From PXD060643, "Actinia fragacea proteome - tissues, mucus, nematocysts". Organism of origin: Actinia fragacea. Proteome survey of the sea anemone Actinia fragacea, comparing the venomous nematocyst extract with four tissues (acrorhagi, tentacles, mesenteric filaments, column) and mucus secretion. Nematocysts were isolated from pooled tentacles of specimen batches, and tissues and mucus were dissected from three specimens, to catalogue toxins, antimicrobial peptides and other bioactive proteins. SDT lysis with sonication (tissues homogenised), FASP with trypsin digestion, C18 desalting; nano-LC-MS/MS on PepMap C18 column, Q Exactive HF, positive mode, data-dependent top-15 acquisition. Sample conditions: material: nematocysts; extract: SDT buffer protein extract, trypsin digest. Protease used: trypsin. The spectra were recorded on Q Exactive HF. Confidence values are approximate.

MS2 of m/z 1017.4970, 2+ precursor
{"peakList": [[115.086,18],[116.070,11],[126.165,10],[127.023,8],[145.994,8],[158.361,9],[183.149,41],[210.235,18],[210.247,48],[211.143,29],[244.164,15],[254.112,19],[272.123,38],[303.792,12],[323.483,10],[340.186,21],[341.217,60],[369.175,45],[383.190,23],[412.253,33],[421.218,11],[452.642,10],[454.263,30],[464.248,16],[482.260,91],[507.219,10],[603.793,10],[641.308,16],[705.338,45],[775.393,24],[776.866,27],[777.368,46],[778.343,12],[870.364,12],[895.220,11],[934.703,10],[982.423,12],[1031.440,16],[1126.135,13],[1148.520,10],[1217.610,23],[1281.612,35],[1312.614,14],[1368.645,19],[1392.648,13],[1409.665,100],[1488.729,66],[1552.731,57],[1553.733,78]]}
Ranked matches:
1. VGDPLPSSPM(ox)YVFTDAPPK (0.99)
Chemical formula: C93H140N20O29S
Calculated monoisotopic mass: 2032.9816 Da
Mass error: -1.0 ppm
Marked peaks:
b5: 482.26
y14 M+1: 1553.73
y14-CH4SO: 1488.73
y3: 341.22
y14: 1552.73
y14^2 M+1: 777.37
b4: 369.18
b3: 272.12
y11: 1281.61
y4: 412.25
a5: 454.26
y14^2: 776.87
y7: 775.39
GDPL internal: 383.19
y11-CH4SO: 1217.61
b3-H2O: 254.11
y12: 1368.65
b5-H2O: 464.25
y11^2: 641.31
y2: 244.16